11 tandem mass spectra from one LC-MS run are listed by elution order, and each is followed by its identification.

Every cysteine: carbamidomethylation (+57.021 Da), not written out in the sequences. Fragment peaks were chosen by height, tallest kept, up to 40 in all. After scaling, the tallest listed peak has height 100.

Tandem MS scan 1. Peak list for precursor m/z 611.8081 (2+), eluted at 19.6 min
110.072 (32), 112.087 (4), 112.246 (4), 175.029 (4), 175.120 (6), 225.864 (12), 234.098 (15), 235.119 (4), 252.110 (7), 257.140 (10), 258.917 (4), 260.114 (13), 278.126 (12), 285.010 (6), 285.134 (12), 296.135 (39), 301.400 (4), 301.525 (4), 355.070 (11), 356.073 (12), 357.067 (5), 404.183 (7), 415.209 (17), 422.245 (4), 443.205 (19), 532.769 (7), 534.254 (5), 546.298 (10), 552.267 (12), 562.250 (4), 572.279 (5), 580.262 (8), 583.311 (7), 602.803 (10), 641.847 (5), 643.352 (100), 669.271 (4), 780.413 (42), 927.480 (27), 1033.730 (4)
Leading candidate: GTHFHPGTGVGR [99%]
Precursor error: +1.1 ppm
Matched intensity: 73%
Backbone bonds with an ion: 6 of 11
Protein: Large ribosomal subunit protein bL27 (rpmA, A0ABY6I7Z9)
Explained peaks: 175.120 = y1 +R, 546.298 = y6, 643.352 = y7 +P, 780.413 = y8 +H, 927.480 = y9 +F, 532.769 = y10^2 +H, 296.135 = b3 +GTH, 443.205 = b4 +F, 580.262 = b5 +H, 278.126 = b3-H2O, 562.250 = b5-H2O, 415.209 = a4, 552.267 = a5, 602.803 = p-H2O^2, 235.119 = int(HP), 257.140 = int(HF-CO), 285.134 = int(HF), 110.072 = Imm-H, 112.087 = Imm-R-NH3

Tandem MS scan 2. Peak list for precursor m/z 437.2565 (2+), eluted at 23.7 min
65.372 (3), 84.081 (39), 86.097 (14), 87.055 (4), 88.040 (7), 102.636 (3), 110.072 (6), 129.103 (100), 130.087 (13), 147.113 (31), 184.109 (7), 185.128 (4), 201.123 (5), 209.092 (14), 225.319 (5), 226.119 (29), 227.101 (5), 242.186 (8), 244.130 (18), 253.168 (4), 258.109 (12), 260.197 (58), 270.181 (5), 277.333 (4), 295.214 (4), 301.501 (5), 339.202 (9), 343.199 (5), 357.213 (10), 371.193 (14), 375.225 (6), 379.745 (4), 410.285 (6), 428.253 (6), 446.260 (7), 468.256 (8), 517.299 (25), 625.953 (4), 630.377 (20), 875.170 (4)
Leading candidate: DKLAADLK [90%]
Precursor error: +2.0 ppm
Matched intensity: 82%
Backbone bonds with an ion: 7 of 7
Explained peaks: 147.113 = y1 +K, 260.197 = y2 +L, 375.225 = y3 +D, 446.260 = y4 +A, 517.299 = y5 +A, 630.377 = y6 +L, 379.745 = y7^2 +K, 244.130 = b2 +DK, 357.213 = b3 +L, 428.253 = b4 +A, 129.103 = y1-H2O, 130.087 = y1-NH3, 242.186 = y2-H2O, 226.119 = b2-H2O, 227.101 = b2-NH3, 339.202 = b3-H2O, 88.040 = a1, 185.128 = int(LA), 258.109 = int(AAD), 371.193 = int(LAAD), 84.081 = Imm-K-NH3, 86.097 = Imm-L/I

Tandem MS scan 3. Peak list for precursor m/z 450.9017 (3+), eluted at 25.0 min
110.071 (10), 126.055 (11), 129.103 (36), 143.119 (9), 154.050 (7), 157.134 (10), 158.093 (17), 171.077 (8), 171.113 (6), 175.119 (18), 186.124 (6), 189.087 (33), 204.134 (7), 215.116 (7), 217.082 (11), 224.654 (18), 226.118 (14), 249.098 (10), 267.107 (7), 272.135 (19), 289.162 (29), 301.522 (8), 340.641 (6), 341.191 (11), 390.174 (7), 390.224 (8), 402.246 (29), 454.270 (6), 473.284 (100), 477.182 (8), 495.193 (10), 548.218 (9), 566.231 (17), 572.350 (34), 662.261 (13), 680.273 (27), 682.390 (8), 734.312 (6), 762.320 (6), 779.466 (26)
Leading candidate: EHNNANVVAIGGR [99%]
Precursor error: +2.4 ppm
Matched intensity: 63%
Backbone bonds with an ion: 9 of 12
Protein: Ribose-5-phosphate isomerase B (OGH68_11975, A0ABY6I576)
Explained peaks: 175.119 = y1 +R, 289.162 = y3 +GG, 402.246 = y4 +I, 473.284 = y5 +A, 572.350 = y6 +V, 267.107 = b2 +EH, 495.193 = b4 +NN, 566.231 = b5 +A, 680.273 = b6 +N, 340.641 = b6^2, 390.174 = b7^2 +V, 158.093 = y1-NH3, 215.116 = y2-NH3, 272.135 = y3-NH3, 249.098 = b2-H2O, 477.182 = b4-H2O, 548.218 = b5-H2O, 662.261 = b6-H2O, 762.320 = b7-NH3, 143.119 = int(VA-CO), 171.113 = int(VA), 110.071 = Imm-H

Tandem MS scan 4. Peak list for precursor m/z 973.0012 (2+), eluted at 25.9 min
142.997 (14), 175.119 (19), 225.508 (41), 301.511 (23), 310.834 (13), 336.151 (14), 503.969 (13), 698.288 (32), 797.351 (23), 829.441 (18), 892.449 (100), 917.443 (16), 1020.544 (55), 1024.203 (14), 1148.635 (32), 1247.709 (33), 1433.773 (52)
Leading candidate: TWSHGEVKKPETINYR [90%]
Precursor error: +1.3 ppm
Matched intensity: 71%
Backbone bonds with an ion: 7 of 15
Protein: DNA-directed RNA polymerase subunit beta' (rpoC, A0ABY6I9X6)
Explained peaks: 175.119 = y1 +R, 892.449 = y7, 1020.544 = y8 +K, 1148.635 = y9 +K, 1247.709 = y10 +V, 1433.773 = y12 +GE, 829.441 = y14^2 +SH, 698.288 = b6, 797.351 = b7 +V

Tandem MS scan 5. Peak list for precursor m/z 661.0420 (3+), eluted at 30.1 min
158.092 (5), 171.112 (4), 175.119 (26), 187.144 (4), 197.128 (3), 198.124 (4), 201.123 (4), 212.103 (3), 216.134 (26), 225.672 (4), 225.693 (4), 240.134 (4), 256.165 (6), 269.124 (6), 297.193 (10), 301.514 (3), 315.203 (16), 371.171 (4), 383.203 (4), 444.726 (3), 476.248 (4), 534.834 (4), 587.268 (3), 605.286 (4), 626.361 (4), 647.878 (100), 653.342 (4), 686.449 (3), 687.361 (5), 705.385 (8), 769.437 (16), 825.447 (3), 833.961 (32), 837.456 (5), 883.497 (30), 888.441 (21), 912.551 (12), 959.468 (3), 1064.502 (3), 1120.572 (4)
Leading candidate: SKVEKDPERPEIVVTVR [99%]
Precursor error: +1.9 ppm
Matched intensity: 74%
Backbone bonds with an ion: 8 of 16
Protein: DNA-binding response regulator MtrA (mtrA, A0ABY6I871)
Explained peaks: 175.119 = y1 +R, 912.551 = y8, 534.834 = y9^2 +R, 647.878 = y11^2 +PE, 705.385 = y12^2 +D, 769.437 = y13^2 +K, 833.961 = y14^2 +E, 883.497 = y15^2 +V, 216.134 = b2 +SK, 315.203 = b3 +V, 687.361 = b6 +EKD, 158.092 = y1-NH3, 825.447 = y14-NH3^2, 198.124 = b2-H2O, 297.193 = b3-H2O, 201.123 = int(VT), 383.203 = int(PER)

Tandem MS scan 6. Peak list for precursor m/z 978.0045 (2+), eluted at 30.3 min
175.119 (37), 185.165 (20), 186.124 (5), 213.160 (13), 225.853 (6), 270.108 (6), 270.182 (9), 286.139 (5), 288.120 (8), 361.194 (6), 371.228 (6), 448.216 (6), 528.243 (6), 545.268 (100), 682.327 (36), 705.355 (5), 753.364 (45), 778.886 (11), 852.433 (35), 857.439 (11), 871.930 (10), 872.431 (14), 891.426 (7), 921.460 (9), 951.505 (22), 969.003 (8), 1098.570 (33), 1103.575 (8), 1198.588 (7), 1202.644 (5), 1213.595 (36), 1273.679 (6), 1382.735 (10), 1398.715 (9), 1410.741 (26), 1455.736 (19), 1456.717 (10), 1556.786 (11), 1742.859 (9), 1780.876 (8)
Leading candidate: IVGETGGKDFVVAHPSADR [99%]
Precursor error: +1.8 ppm
Matched intensity: 91%
Backbone bonds with an ion: 15 of 18
Protein: L-glutamate gamma-semialdehyde dehydrogenase (pruA, A0ABY6IC57)
Explained peaks: 175.119 = y1 +R, 448.216 = y4 +SAD, 545.268 = y5 +P, 682.327 = y6 +H, 753.364 = y7 +A, 852.433 = y8 +V, 951.505 = y9 +V, 1098.570 = y10 +F, 1213.595 = y11 +D, 1398.715 = y13 +GK, 1455.736 = y14 +G, 1556.786 = y15 +T, 1742.859 = y17 +GE, 871.930 = y17^2, 921.460 = y18^2 +V, 213.160 = b2 +IV, 270.182 = b3 +G, 857.439 = b9, 1103.575 = b11 +FV, 1202.644 = b12 +V, 1273.679 = b13 +A, 1410.741 = b14 +H, 1780.876 = b18, 528.243 = y5-NH3, 185.165 = a2, 1382.735 = a14, 969.003 = p-H2O^2, 186.124 = int(GK), 270.108 = int(GET-H2O), 286.139 = int(VGE), 288.120 = int(GET), 872.431 = y17^2 iso1

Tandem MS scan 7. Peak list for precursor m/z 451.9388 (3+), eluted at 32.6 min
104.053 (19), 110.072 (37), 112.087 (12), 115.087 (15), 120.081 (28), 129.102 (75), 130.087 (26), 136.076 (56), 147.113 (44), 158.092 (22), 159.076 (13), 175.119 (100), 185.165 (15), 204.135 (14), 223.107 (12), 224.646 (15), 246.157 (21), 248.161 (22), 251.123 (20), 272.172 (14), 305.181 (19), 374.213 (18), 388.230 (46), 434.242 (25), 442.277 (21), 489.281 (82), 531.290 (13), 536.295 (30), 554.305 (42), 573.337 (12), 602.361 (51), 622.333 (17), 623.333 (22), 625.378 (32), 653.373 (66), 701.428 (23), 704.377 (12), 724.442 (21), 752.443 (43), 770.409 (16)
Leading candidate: RPGAATVVLTGGVR [90%]
Precursor error: +4.2 ppm
Matched intensity: 49%
Backbone bonds with an ion: 6 of 13
Explained peaks: 175.119 = y1 +R, 388.230 = y4 +GGV, 489.281 = y5 +T, 602.361 = y6 +L, 701.428 = y7 +V, 554.305 = b6, 653.373 = b7 +V, 752.443 = b8 +V, 158.092 = y1-NH3, 536.295 = b6-H2O, 625.378 = a7, 724.442 = a8, 159.076 = int(TG), 112.087 = Imm-R-NH3

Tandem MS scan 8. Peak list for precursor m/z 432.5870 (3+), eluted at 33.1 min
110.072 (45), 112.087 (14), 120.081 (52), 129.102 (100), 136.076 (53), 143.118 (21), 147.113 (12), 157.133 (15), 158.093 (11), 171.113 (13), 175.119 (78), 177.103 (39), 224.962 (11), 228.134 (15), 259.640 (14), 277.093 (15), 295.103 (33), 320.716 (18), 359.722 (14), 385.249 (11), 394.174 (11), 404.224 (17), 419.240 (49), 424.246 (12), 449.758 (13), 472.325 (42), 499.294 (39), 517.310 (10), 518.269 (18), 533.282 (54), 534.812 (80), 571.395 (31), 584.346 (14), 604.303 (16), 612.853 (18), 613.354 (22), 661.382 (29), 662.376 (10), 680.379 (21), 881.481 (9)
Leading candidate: AGVAVEEVRPLR [99%]
Precursor error: +2.6 ppm
Matched intensity: 30%
Backbone bonds with an ion: 7 of 11
Explained peaks: 175.119 = y1 +R, 320.716 = y5^2, 449.758 = y7^2 +EE, 499.294 = y8^2 +V, 534.812 = y9^2 +A, 584.346 = y10^2 +V, 612.853 = y11^2 +G, 228.134 = b3 +AGV, 158.093 = y1-NH3, 881.481 = y7-NH3, 112.087 = Imm-R-NH3, 613.354 = y11^2 iso1

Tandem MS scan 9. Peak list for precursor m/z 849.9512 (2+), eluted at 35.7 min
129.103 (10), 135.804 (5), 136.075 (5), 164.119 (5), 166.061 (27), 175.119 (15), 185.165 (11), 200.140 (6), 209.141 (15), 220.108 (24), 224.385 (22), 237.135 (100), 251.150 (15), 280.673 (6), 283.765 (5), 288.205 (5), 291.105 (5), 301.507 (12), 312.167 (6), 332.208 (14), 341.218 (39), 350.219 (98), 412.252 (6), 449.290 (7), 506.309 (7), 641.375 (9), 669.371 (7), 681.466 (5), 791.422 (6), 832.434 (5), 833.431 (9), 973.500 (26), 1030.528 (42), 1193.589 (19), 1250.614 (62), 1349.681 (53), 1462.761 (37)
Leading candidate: VHLVGYGPSASTIGANR [90%]
Precursor error: +1.7 ppm
Matched intensity: 71%
Backbone bonds with an ion: 7 of 16
Protein: NAD(P)/FAD-dependent oxidoreductase (OGH68_04535, A0ABY6I213)
Explained peaks: 175.119 = y1 +R, 973.500 = y10, 1030.528 = y11 +G, 1193.589 = y12 +Y, 1250.614 = y13 +G, 1349.681 = y14 +V, 1462.761 = y15 +L, 237.135 = b2 +VH, 350.219 = b3 +L, 449.290 = b4 +V, 506.309 = b5 +G, 669.371 = b6 +Y, 332.208 = b3-H2O, 209.141 = a2, 641.375 = a6, 251.150 = int(HL), 136.075 = Imm-Y

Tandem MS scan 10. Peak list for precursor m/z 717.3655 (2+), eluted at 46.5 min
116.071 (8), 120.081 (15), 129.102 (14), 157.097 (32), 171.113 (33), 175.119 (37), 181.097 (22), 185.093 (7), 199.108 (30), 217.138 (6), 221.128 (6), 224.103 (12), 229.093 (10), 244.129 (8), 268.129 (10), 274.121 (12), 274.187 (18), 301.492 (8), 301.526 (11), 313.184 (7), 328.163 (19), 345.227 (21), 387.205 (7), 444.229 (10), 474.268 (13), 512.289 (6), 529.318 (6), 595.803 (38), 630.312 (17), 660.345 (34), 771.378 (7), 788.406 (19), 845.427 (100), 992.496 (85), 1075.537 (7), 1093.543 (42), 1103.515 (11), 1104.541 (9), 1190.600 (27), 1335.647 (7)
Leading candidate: VGSPTFGQWEAVR [99%]
Precursor error: +4.6 ppm
Matched intensity: 79%
Backbone bonds with an ion: 11 of 12
Explained peaks: 175.119 = y1 +R, 274.187 = y2 +V, 345.227 = y3 +A, 474.268 = y4 +E, 660.345 = y5 +W, 788.406 = y6 +Q, 845.427 = y7 +G, 992.496 = y8 +F, 1093.543 = y9 +T, 1190.600 = y10 +P, 595.803 = y10^2, 157.097 = b2 +VG, 244.129 = b3 +S, 771.378 = y6-NH3, 1075.537 = y9-H2O, 630.312 = y11-H2O^2, 129.102 = a2, 171.113 = int(AV), 181.097 = int(PT-H2O), 185.093 = int(SP), 199.108 = int(PT), 120.081 = Imm-F

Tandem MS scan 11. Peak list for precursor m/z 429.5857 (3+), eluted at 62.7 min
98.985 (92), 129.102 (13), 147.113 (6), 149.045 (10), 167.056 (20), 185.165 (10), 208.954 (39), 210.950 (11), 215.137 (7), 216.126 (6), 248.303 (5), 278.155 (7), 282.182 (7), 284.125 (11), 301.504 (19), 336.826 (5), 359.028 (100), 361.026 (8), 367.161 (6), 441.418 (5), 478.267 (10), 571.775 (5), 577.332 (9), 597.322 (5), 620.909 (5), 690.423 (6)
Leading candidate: LPADTVLVSLMK [90%]
Precursor error: +2.9 ppm
Matched intensity: 15%
Backbone bonds with an ion: 6 of 11
Explained peaks: 147.113 = y1 +K, 278.155 = y2 +M, 478.267 = y4 +SL, 577.332 = y5 +V, 690.423 = y6 +L, 282.182 = b3 +LPA, 597.322 = b6 +DTV, 129.102 = y1-H2O

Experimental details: Species sampled: Streptomyces peucetius subsp. caesius. Peptides were generated by digestion with trypsin. The measurements used Q Exactive HF as the mass spectrometer and HCD for fragmentation.